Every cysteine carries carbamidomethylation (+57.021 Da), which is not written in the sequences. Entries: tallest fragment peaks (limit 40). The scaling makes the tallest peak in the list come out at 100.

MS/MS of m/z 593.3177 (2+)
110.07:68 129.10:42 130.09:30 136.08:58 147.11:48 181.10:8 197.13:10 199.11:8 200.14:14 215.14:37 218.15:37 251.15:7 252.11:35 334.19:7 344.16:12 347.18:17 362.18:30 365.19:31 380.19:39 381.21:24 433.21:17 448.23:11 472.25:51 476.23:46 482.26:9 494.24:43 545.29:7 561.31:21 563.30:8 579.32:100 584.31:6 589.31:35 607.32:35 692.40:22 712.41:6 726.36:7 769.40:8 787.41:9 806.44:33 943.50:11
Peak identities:
110.07 → H immonium
129.10 → y1-H2O
130.09 → y1-NH3
136.08 → Y immonium
147.11 → y1
181.10 → internal PT-H2O
199.11 → internal PT
200.14 → y2-H2O
215.14 → a2
218.15 → y2
251.15 → internal IH
252.11 → internal HN
362.18 → b3-H2O
365.19 → internal IHN
380.19 → b3
381.21 → y3
433.21 → internal PTYA
472.25 → y8²⁺
476.23 → b4-H2O
482.26 → y4
494.24 → b4
579.32 → y5
584.31 → precursor-H2O²⁺
589.31 → b5-H2O
607.32 → b5
692.40 → y6
787.41 → b7-H2O
806.44 → y7
943.50 → y8
Interpretation: EIHNIPTYAK
Estimated probability: 0.99
Molecular formula: C54H84N14O16 | Protein match: Bifunctional protein RfaE, domain I (rfaE, D5RFR1) | Protein positions: 247-256 | Measured neutral mass: 1184.621 Da

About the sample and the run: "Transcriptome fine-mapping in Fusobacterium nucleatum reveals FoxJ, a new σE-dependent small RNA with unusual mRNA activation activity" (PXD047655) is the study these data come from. Sample species: Fusobacterium nucleatum subsp. nucleatum ATCC 23726. The sample: strain: ATCC 23726; material: cells; genome: NZ_CP028109.1. The protease here was trypsin. Note that the data were acquired on Orbitrap Fusion with HCD fragmentation.